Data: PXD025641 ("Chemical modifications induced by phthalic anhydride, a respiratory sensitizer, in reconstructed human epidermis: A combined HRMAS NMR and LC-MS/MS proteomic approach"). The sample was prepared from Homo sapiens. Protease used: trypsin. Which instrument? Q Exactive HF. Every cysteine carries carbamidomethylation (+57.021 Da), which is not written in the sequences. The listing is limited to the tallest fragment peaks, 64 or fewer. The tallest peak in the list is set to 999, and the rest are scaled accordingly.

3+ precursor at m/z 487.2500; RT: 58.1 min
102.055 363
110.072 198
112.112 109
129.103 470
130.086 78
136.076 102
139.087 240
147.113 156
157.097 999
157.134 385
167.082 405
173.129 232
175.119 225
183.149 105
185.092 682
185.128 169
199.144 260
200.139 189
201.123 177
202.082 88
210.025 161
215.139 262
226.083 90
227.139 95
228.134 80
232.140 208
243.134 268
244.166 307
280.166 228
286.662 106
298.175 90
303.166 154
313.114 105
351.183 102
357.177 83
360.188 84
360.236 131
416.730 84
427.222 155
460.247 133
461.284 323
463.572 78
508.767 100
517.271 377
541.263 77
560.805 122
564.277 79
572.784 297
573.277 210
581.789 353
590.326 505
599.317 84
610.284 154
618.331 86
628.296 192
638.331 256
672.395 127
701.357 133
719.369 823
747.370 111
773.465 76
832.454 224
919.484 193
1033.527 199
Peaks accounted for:
  175.119 y1 +R
  232.140 y2 +G
  360.236 y3 +K
  461.284 y4 +T
  590.326 y5 +E
  719.369 y6 +E
  360.188 y6++
  832.454 y7 +L
  416.730 y7++
  919.484 y8 +S
  460.247 y8++
  1033.527 y9 +N
  517.271 y9++
  581.789 y10++ +E
  638.331 y11++ +L
  185.092 b2 +[Delta:H(2)C(2)]-AS
  298.175 b3 +L
  427.222 b4 +E
  541.263 b5 +N
  628.296 b6 +S
  286.662 y5-H2O++
  701.357 y6-H2O
  351.183 y6-H2O++
  572.784 y10-H2O++
  573.277 y10-NH3++
  167.082 b2-H2O
  280.166 b3-H2O
  610.284 b6-H2O
  157.097 a2
  173.129 int(SL-CO)
  201.123 int(SL)
  202.082 int(NS)
  215.139 int(LE-CO)
  243.134 int(LE)
  357.177 int(LEN)
  102.055 imm E
Putative IDs:
* [Delta:H(2)C(2)]-ASLENSLEETKGR | 90%
Modified residues: an acetaldehyde adduct on the N-terminus; Calculated monoisotopic mass: 1458.7314 Da; Precursor mass error: -2.2 ppm; Intensity explained: 69%; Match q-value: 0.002; Observed mass: 1458.728 Da; Stretches of unproven order: A1-S2